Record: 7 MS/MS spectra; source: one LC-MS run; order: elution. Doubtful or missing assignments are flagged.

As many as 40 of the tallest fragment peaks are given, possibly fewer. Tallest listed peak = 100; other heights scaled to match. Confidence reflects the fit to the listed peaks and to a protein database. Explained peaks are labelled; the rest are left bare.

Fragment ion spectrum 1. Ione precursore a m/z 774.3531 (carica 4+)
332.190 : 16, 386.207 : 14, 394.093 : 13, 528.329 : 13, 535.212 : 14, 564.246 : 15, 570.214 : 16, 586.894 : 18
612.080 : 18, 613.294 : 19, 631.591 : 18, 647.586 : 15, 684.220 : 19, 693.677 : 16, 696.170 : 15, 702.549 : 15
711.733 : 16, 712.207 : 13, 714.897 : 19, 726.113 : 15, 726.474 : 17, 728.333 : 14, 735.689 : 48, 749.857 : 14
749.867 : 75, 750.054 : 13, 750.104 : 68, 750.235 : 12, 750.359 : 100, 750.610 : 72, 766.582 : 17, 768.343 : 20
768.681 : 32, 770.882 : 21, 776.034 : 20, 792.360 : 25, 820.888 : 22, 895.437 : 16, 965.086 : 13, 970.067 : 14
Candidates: not identified
Precursor neutral mass: 3093.383 Da

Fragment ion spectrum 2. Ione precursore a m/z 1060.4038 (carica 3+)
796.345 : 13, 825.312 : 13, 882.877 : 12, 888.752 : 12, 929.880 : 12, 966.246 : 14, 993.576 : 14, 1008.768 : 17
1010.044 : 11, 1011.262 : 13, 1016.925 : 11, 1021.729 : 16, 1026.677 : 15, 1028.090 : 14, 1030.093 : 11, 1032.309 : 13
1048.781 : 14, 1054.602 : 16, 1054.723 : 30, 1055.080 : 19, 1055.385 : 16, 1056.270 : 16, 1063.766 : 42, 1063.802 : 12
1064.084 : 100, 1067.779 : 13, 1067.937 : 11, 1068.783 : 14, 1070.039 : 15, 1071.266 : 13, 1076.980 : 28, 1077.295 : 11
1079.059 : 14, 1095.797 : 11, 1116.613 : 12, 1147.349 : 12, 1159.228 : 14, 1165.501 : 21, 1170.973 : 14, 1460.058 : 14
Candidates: unidentified
Precursor neutral mass: 3178.190 Da

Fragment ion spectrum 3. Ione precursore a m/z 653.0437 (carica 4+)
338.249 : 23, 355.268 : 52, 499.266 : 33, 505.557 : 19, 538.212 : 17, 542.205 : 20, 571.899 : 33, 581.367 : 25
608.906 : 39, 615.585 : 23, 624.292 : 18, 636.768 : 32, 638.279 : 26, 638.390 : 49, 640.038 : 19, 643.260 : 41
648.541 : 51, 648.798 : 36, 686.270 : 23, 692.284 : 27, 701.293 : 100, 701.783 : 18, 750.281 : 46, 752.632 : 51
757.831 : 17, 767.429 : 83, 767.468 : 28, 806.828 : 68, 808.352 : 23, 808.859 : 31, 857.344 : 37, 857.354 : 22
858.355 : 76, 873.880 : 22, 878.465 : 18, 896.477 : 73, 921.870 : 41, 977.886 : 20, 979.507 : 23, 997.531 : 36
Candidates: unassigned
Precursor neutral mass: 2608.146 Da

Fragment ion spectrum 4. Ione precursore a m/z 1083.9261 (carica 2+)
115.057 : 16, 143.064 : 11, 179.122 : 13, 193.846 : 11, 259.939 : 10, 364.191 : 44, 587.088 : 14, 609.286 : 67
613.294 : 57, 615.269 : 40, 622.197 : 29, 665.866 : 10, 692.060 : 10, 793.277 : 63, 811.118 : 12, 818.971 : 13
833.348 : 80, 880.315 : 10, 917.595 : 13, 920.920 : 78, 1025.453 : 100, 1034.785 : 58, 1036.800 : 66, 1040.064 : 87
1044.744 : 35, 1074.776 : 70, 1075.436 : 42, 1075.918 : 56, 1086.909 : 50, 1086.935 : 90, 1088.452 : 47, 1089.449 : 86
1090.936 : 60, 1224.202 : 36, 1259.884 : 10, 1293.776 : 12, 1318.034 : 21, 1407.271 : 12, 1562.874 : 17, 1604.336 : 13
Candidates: no peptide assigned
Precursor neutral mass: 2165.838 Da

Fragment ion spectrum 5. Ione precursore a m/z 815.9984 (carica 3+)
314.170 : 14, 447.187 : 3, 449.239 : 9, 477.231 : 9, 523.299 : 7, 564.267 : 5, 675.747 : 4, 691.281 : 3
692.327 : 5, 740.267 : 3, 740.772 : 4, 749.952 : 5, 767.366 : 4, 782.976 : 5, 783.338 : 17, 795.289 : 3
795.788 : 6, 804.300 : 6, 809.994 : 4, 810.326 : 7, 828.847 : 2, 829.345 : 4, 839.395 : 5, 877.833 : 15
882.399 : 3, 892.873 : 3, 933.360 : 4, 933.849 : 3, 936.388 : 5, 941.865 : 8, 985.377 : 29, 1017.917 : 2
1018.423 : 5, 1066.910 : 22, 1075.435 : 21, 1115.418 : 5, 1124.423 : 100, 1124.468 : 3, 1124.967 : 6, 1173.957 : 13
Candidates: no confident match
Precursor neutral mass: 2444.973 Da

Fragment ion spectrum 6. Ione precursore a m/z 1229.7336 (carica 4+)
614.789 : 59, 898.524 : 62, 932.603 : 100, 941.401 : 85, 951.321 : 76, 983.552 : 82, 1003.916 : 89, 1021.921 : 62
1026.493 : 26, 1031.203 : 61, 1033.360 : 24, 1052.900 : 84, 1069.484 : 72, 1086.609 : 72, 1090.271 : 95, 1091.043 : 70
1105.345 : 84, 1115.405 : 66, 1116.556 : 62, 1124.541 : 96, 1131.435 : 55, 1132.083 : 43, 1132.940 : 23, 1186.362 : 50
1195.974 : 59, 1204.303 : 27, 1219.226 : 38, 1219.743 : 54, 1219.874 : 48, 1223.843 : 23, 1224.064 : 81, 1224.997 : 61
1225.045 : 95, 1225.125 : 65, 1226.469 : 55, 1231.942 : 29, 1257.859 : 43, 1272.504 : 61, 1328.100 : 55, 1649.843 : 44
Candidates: unidentified
Precursor neutral mass: 4914.905 Da

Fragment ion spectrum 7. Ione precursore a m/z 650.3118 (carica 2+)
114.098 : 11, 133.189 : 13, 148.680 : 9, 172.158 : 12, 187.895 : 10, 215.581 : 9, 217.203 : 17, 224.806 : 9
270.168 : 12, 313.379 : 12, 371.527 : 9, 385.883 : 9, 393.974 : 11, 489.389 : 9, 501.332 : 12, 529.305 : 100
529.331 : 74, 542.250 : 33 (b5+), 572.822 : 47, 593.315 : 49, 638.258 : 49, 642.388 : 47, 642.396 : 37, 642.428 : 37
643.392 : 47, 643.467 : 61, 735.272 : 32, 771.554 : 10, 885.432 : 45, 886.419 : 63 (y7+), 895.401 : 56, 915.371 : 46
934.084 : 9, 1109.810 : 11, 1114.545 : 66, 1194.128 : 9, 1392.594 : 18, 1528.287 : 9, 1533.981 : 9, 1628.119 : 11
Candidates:
#1 RC[+57.0215]PGAY[+79.9663]RALR	toss-up
Precursor neutral mass: 1298.609 Da

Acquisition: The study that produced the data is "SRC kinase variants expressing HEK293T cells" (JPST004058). The sample was prepared from Homo sapiens. The peptides result from digestion with trypsin.